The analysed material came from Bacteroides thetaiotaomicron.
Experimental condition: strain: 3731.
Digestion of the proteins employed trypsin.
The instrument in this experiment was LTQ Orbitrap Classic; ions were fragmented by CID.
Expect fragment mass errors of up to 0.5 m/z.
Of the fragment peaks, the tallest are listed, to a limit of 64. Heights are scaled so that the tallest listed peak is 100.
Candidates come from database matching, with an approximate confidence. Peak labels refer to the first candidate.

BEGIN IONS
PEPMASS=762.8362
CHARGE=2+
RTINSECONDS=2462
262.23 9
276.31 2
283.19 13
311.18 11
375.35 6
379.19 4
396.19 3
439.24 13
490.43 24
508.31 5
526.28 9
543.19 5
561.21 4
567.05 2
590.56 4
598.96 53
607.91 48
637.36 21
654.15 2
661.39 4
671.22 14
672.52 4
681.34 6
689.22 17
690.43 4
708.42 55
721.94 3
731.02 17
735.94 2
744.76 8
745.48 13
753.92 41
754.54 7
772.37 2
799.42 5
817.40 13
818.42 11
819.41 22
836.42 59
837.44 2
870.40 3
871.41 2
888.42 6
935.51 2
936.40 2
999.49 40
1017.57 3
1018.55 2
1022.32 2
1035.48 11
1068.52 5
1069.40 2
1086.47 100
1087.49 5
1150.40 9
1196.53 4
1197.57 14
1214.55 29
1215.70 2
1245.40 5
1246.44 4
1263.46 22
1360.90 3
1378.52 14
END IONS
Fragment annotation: y_2 at 262.23, y_3 at 375.35, y_4 at 490.43, y_5 at 637.36, y_6 at 708.42, y_7 at 836.42, y_8 at 999.49, y_9 at 1086.47, y_10 at 1214.55, y_10^2 at 607.91, y_11^2 at 681.34, b_2 at 311.18, b_3 at 439.24, b_4 at 526.28, b_5 at 689.22, b_6 at 817.40, b_7 at 888.42, b_8 at 1035.48, b_9 at 1150.40, b_10 at 1263.46, b_11 at 1378.52, y_7-17 at 819.41, y_9-18 at 1068.52, y_10-18 at 1196.53, y_10-17 at 1197.57, y_10-18^2 at 598.96, b_4-18 at 508.31, b_5-18 at 671.22, b_6-18 at 799.42, b_7-18 at 870.40, b_8-18 at 1017.57, a_2 at 283.19, a_5 at 661.39, parent-18^2 at 753.92, y_7 13C at 837.44, y_9 13C at 1087.49, y_10 13C at 1215.70
Rank 1: YFQSYQAM(ox)DIDK (firm)
PTMs: oxidation on M8
Formula: C68H97N15O23S
Calculated monoisotopic mass: 1523.6602 Da
Mass error: -1.6 ppm
Cleavages seen: 11 of 11
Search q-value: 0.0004
Neutral mass: 1523.658 Da